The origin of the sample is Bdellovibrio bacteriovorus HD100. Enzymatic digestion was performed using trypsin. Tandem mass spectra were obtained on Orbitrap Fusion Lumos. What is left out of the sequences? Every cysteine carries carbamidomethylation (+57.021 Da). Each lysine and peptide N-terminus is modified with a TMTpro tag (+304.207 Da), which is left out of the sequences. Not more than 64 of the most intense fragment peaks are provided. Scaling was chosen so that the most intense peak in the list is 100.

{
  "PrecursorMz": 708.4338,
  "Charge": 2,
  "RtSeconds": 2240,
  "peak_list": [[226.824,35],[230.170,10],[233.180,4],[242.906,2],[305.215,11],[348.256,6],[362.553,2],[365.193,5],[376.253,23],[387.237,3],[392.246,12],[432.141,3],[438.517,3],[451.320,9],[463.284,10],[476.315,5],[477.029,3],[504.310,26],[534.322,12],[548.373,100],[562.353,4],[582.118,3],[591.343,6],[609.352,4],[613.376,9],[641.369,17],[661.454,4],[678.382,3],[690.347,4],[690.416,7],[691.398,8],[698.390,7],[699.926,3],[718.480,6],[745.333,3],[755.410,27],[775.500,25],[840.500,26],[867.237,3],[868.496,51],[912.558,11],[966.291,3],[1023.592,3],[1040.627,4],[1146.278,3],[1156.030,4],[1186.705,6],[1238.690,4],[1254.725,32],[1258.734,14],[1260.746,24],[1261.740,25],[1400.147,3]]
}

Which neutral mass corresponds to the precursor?
From (m/z − 1.00728) × 2 we get 1414.853 Da.

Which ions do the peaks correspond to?
y1 451.320, y2 548.373, y3 661.454, y4 718.480, y5 775.500, y6 912.558, b1 376.253, b2 504.310, b3 641.369, b4 698.390, b5 755.410, b6 868.496, y7-NH3 1023.592, a1 348.256, a2 476.315, a3 613.376, a6 840.500, precursor-NH3^2 699.926, int(HGGI) 365.193, whole tag 305.215

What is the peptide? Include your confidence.
AQHGGIPK (99%)